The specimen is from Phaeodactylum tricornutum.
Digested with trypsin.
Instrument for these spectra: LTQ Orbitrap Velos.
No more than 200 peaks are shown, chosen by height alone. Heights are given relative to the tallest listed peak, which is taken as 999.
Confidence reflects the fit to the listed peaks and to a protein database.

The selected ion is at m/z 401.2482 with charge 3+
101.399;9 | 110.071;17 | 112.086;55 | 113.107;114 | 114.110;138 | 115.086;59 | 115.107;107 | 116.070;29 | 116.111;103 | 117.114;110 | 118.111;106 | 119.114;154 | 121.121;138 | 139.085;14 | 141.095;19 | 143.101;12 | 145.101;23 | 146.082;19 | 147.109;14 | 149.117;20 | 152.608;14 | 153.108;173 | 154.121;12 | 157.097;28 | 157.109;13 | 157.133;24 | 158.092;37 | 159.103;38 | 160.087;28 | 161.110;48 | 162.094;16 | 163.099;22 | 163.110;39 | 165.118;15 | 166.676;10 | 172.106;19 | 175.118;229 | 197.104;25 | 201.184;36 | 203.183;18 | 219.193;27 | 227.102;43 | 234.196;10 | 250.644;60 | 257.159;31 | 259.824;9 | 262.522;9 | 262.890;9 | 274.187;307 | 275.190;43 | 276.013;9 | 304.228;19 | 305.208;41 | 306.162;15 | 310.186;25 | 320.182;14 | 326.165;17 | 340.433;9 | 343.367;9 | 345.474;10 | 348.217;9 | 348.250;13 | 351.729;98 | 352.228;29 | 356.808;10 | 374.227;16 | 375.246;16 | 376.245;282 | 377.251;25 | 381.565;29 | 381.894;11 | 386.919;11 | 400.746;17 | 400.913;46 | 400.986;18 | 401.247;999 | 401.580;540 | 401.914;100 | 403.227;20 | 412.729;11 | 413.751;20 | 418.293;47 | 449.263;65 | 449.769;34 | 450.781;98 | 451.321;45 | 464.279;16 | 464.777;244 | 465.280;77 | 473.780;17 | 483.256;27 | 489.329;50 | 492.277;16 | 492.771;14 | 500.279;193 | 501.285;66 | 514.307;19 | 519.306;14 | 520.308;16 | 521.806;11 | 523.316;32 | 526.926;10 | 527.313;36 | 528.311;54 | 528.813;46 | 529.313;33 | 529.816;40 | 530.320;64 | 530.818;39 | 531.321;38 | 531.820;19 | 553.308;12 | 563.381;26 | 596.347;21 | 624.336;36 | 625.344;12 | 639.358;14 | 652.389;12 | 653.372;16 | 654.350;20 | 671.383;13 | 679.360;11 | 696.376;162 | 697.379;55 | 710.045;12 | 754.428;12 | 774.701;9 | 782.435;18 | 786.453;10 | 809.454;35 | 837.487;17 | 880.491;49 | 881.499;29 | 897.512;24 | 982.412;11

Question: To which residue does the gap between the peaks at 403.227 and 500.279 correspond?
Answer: The gap equals 97.052 and corresponds to proline (P), which has a residue mass of 97.053.

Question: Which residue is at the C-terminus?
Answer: Arginine, written R.

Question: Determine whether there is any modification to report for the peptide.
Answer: Yes, record an iTRAQ 8-plex tag on the N-terminus.

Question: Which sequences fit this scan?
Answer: [iTRAQ8plex]-AIGRPEVR
Match confidence: high, 99%

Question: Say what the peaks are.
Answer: {"175.118": "y(1)", "274.187": "y(2)", "403.227": "y(3)", "500.279": "y(4)", "250.644": "y(4)(2+)", "413.751": "y(7)(2+)", "376.245": "b(1)", "489.329": "b(2)", "351.729": "b(4)(2+)", "464.777": "b(6)(2+)", "514.307": "b(7)(2+)", "157.109": "y(1)-H2O", "158.092": "y(1)-NH3", "257.159": "y(2)-NH3", "483.256": "y(4)-NH3", "639.358": "y(5)-NH3", "320.182": "y(5)-NH3(2+)", "696.376": "y(6)-NH3", "809.454": "y(7)-NH3", "348.250": "a(1)", "401.247": "p(3+)", "227.102": "internal-PE", "112.086": "Imm-R-NH3", "305.208": "whole tag", "113.107": "reporter ion", "114.110": "reporter ion", "115.107": "reporter ion", "116.111": "reporter ion", "117.114": "reporter ion", "118.111": "reporter ion", "119.114": "reporter ion", "121.121": "reporter ion", "275.190": "y(2) iso1", "352.228": "b(4)(2+) iso1", "377.251": "b(1) iso1", "401.580": "p(3+) iso1", "401.914": "p(3+) iso2", "465.280": "b(6)(2+) iso1", "501.285": "y(4) iso1", "697.379": "y(6)-NH3 iso1"}